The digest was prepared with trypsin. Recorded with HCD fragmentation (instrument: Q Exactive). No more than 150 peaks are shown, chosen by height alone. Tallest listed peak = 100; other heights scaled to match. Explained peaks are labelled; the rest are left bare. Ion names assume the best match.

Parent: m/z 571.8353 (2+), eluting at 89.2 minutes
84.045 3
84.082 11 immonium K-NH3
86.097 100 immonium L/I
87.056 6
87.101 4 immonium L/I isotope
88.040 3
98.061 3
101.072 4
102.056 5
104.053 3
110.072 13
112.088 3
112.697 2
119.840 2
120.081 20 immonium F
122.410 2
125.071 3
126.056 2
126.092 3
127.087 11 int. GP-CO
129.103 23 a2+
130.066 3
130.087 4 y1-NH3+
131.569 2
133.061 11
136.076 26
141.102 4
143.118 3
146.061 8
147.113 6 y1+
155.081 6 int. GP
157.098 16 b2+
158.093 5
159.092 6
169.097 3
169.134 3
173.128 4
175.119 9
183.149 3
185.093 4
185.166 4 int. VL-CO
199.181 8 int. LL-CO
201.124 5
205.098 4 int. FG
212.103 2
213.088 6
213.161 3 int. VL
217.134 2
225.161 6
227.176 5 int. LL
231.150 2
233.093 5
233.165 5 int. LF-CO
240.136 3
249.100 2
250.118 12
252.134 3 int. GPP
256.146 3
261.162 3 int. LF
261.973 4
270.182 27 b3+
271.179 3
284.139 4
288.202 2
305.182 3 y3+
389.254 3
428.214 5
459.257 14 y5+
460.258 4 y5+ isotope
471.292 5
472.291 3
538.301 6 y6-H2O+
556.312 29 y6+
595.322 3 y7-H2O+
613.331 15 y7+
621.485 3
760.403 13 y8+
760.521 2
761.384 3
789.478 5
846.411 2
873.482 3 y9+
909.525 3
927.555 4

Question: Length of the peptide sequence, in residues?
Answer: It has 12 residues.

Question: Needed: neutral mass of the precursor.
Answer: Mass (neutral) 1141.656 Da, computed as (m/z − 1.00728) × 2.

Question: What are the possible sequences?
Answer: GVLLFGPPGTGK (prob. 0.99)

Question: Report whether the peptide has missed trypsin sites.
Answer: Count: 0.

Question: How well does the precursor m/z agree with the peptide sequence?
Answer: We calculate m/z 571.8320, so the error is +5.7 ppm.

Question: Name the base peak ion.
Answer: The ion immonium L/I accounts for m/z 86.097: the immonium ion of leucine or isoleucine.